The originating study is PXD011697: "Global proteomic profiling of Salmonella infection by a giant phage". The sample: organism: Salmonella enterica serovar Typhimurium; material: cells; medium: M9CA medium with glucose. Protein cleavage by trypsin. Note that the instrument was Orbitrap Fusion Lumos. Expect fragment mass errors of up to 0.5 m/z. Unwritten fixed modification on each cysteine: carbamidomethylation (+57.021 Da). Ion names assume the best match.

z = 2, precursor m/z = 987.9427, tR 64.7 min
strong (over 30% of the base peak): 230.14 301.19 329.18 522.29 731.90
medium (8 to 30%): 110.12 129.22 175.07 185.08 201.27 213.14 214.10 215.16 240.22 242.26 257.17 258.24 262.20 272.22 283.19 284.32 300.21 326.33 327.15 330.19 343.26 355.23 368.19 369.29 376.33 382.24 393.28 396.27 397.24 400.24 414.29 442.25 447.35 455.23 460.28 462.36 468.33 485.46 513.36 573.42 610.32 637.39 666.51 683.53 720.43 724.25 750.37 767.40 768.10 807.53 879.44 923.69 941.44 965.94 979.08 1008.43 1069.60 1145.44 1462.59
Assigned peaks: 110.12 -> immonium H, 175.07 -> y1, 230.14 -> b3, 301.19 -> a4, 329.18 -> b4, 393.28 -> y2, 414.29 -> a5, 442.25 -> b5, 513.36 -> b6, 522.29 -> y3, 573.42 -> y8(2+), 610.32 -> b7, 637.39 -> y4, 683.53 -> y10(2+), 731.90 -> y11(2+), 750.37 -> y5, 767.40 -> y12(2+), 879.44 -> y6, 979.08 -> prec-18(2+), 1008.43 -> y7, 1145.44 -> y8, 1462.59 -> y11
Assignment: DGGVIAPGYHEELDEW(diox)R (90%)
Modifications: dioxidation on W16 | Elemental formula: C86H123N23O31 | Monoisotopic mass: 1973.8755 Da | Matched intensity: 56% | Cleavages seen: 13 of 16 | Neutral mass: 1973.871 Da | Stretches of unproven order: D1-G3, G8-Y9